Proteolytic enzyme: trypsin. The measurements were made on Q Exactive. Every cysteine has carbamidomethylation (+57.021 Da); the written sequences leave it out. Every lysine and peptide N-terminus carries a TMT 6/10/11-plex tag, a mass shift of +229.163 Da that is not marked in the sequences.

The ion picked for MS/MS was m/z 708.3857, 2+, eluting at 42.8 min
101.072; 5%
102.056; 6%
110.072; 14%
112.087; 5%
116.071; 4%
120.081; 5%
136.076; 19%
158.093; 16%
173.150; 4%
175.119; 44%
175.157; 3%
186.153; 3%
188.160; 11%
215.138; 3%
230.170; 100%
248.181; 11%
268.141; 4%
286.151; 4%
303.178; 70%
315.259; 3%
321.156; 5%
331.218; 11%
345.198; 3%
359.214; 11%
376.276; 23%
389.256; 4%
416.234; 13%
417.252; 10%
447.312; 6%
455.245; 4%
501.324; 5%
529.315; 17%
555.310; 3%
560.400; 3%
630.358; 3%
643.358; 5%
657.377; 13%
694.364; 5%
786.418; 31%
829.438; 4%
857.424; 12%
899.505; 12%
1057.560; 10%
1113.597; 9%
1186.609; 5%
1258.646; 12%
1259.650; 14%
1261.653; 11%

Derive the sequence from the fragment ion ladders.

Since the precursor at m/z 708.3857 has charge 2+, its neutral mass is 1414.757 Da.

y-ion ladder, read starting at the C-terminus, from H2O plus a proton (19.018):
y1 175.119: +156.101 = R
y 303.178: +128.059 = perhaps Q, or A + G (order unknown)
y 630.358: +327.180 = a gap (residues unknown)
y 1057.560: +427.202 = a gap (residues unknown)
From the last y ion to the whole peptide (MH+): 358.20 = E with the terminal +229.16

b series, read from the N-terminus, starting from a proton (1.007):
b1 359.214: +358.207 = E with the terminal +229.16
b2 416.234: +57.020 = G
b3 529.315: +113.081 = L/I
b4 657.377: +128.062 = Q
b5 786.418: +129.041 = E
b6 899.505: +113.087 = L/I
b8 1113.597: +214.092 = perhaps D + V (order unknown)
Last b ion to MH+ minus water: 284.16 = perhaps Q + R (order unknown)

Result: EGLQEL<gap 214.092><gap 128.059>R, incomplete where a mass is shown. L stands for leucine or isoleucine, which have the same mass.

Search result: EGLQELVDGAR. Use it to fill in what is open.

VD accounts for the 214.092 gap (calc. 214.095).
GA accounts for the 128.059 gap (calc. 128.059).
The whole peptide comes to 1414.762 Da, against 1414.757 measured.

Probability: 99%
Annotated peaks:
Q immonium	101.072
E immonium	102.056
R-NH3 immonium	112.087
y1-NH3	158.093
y1	175.119
whole tag	230.170
y3-NH3	286.151
y3	303.178
a1	331.218
b1	359.214
b2	416.234
a3	501.324
b3	529.315
y6	630.358
b4	657.377
b5	786.418
b6	899.505
y10	1057.560
b8	1113.597